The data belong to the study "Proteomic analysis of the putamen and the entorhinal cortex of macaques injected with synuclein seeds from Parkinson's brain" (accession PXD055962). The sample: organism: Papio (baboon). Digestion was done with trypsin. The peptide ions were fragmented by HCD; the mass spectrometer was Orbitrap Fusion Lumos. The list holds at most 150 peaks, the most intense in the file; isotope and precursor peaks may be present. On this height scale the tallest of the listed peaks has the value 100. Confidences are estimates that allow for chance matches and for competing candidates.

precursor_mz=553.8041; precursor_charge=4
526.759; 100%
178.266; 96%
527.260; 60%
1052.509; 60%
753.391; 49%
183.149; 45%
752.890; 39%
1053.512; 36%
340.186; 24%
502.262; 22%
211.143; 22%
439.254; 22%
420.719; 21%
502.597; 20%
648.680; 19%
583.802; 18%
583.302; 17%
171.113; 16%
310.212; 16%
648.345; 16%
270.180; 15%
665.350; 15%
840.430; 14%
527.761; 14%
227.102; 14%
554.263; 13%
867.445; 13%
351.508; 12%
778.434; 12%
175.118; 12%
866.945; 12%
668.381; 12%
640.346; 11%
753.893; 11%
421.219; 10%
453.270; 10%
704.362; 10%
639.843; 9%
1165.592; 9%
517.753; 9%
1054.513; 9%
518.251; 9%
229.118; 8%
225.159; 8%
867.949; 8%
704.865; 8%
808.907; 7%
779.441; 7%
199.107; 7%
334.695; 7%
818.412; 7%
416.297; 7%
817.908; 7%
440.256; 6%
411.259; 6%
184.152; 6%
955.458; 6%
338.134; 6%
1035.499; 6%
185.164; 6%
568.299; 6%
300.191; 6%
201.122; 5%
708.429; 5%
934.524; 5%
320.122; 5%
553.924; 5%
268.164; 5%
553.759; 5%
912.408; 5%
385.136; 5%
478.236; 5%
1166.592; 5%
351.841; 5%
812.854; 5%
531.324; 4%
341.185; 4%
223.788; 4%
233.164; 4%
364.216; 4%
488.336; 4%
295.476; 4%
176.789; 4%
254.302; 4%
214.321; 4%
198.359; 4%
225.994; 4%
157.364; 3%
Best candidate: GIVPIVEPEILPDGDHDLKR 99%
Elemental formula: C99H162N26O31; Mass error: -1.2 ppm; Matched intensity: 78%; Neutral mass: 2211.187 Da; Specificity: one end was not made by the enzyme
Fragment ions:
175.118,y1
416.297,y3
531.324,y4
668.381,y5
334.695,y5 2+
840.430,y7
420.719,y7 2+
955.458,y8
478.236,y8 2+
1052.509,y9
526.759,y9 2+
351.508,y9 3+
1165.592,y10
583.302,y10 2+
639.843,y11 2+
704.362,y12 2+
752.890,y13 2+
502.262,y13 3+
866.945,y15 2+
648.345,y17 3+
171.113,b2
270.180,b3
708.429,b7
934.524,b9
517.753,y9-H2O 2+
183.149,int. PI-CO
199.107,int. EP-CO
201.122,int. VE-CO
211.143,int. PI
227.102,int. EP
229.118,int. VE
310.212,int. IVP
340.186,int. PEI
385.136,int. PDGD
439.254,int. PIVE
453.270,int. PEIL
665.350,int. PIVEPE
184.152,int. PI-CO isotope
351.841,y9 3+ isotope
421.219,y7 2+ isotope
440.256,int. PIVE isotope
502.597,y13 3+ isotope
518.251,y9-H2O 2+ isotope
527.260,y9 2+ isotope
527.761,y9 2+ 2nd isotope
583.802,y10 2+ isotope
640.346,y11 2+ isotope
648.680,y17 3+ isotope
704.865,y12 2+ isotope
753.391,y13 2+ isotope
753.893,y13 2+ 2nd isotope
867.445,y15 2+ isotope
867.949,y15 2+ 2nd isotope
1053.512,y9 isotope
1054.513,y9 2nd isotope
1166.592,y10 isotope